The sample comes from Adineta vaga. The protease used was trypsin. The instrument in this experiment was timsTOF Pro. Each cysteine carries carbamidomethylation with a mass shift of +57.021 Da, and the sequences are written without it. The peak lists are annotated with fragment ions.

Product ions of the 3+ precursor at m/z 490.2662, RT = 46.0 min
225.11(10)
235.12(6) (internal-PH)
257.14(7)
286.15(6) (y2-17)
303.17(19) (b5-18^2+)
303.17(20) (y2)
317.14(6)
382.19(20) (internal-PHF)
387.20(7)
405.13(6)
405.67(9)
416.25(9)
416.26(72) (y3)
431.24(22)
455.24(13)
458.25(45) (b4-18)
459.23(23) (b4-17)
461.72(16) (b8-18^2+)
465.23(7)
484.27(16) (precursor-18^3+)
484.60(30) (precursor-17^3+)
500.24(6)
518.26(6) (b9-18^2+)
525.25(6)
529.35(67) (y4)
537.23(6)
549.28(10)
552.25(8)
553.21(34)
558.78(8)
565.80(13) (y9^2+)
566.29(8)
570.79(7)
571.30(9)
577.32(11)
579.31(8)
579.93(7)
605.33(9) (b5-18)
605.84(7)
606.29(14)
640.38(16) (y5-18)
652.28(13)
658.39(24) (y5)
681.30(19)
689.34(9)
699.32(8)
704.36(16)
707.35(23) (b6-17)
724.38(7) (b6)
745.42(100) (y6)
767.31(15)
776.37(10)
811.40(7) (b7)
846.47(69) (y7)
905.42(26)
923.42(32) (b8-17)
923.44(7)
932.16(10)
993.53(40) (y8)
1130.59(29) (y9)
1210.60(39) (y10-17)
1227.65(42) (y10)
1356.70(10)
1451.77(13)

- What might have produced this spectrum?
  QLPHFTSEIIQR [near certain, 99%]